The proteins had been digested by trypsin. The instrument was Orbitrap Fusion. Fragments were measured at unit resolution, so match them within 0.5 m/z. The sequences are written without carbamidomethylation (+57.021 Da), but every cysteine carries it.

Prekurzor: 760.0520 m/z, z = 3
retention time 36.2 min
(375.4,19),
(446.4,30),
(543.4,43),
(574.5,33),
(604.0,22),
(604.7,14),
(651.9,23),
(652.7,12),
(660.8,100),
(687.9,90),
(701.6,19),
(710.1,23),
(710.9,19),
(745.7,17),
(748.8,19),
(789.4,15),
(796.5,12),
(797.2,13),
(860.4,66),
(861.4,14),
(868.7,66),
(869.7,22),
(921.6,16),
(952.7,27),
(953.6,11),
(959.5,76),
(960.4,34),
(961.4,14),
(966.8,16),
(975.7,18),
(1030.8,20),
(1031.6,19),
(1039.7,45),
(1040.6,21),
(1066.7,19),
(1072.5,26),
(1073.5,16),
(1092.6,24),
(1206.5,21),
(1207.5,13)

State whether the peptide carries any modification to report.
None.

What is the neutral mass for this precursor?
(m/z − 1.00728) × 3 = 2277.134 Da.

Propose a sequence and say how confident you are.
SLQDVDMAVINGNYALQADLK
Posterior probability: 0.99
Runners-up: none close

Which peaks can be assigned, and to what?
y(3) at 375.4 | y(4) at 446.4 | y(5) at 574.5 | y(8) at 921.6 | y(10) at 1092.6 | y(11) at 1206.5 | y(11)^2+ at 604.0 | y(12)^2+ at 660.8 | y(13)^2+ at 710.1 | y(14)^2+ at 745.7 | y(16)^2+ at 868.7 | y(18)^2+ at 975.7 | y(19)^2+ at 1039.7 | b(5) at 543.4 | b(7) at 789.4 | b(8) at 860.4 | b(9) at 959.5 | b(10) at 1072.5 | b(15)^2+ at 796.5 | b(18)^2+ at 952.7 | b(20)^2+ at 1066.7 | y(18)-H2O^2+ at 966.8 | y(19)-H2O^2+ at 1030.8 | b(8) isotope at 861.4 | b(9) isotope at 960.4 | b(10) isotope at 1073.5 | y(11) isotope at 1207.5